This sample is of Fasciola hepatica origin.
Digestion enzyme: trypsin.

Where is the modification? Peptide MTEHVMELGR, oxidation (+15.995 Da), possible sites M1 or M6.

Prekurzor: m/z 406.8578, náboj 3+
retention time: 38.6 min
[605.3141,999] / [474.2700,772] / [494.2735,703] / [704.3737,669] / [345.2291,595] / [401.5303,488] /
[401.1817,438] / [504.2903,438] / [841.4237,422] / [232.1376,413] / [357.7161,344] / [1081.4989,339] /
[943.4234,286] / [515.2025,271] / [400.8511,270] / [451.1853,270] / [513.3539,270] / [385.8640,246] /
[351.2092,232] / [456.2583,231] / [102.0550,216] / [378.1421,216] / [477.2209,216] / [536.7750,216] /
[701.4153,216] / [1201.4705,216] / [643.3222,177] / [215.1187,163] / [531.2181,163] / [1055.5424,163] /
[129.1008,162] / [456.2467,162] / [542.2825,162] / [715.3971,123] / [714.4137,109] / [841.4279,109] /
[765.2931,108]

M(ox)TEHVMELGR, with M1 as the site. y5+ at 605.3141, y6+ at 704.3737 and y7+ at 841.4279 can be explained by M1 but not by M6.

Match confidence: 0.99
Identified fragments:
605.31,y5+
474.27,y4+
704.37,y6+
345.23,y3+
401.18,precursor-NH3+++
232.14,y2+
400.85,precursor-H2O+++
456.26,y4-H2O+
102.06,immonium E
477.22,y8-NH3++
841.43,y7+